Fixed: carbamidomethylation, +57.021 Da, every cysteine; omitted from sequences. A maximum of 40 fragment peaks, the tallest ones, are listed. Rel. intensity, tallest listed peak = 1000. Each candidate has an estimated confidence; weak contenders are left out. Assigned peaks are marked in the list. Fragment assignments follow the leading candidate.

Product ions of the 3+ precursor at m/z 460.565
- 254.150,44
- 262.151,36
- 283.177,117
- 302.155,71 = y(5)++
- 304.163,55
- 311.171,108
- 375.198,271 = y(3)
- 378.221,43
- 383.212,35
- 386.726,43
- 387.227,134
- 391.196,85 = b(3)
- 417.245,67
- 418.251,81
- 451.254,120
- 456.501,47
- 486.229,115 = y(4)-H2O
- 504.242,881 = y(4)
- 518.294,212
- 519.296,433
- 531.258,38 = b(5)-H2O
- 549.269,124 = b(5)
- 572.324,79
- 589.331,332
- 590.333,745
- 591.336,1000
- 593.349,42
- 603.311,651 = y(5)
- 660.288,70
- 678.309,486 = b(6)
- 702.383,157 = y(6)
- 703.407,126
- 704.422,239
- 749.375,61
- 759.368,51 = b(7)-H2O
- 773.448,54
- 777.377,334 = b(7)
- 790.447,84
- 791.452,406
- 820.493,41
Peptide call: KDFSAEVVEEAR 0.99
Modifications: none
Elemental formula: C59H94N16O22
Explained intensity: 40%
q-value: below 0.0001
Taxon: Myxococcus xanthus
Precursor neutral mass: 1378.673 Da

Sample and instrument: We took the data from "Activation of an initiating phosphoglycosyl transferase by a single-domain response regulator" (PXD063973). The material is from Myxococcus xanthus DK 1622. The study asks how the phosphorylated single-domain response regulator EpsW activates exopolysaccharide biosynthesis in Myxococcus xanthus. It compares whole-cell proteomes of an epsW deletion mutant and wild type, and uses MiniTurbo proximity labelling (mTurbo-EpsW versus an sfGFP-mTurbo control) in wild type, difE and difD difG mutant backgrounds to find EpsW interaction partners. Experimental condition: strain: DK1622 background; material: cells. The digesting enzyme was trypsin. Which instrument and fragmentation? Orbitrap Exploris 480 and HCD.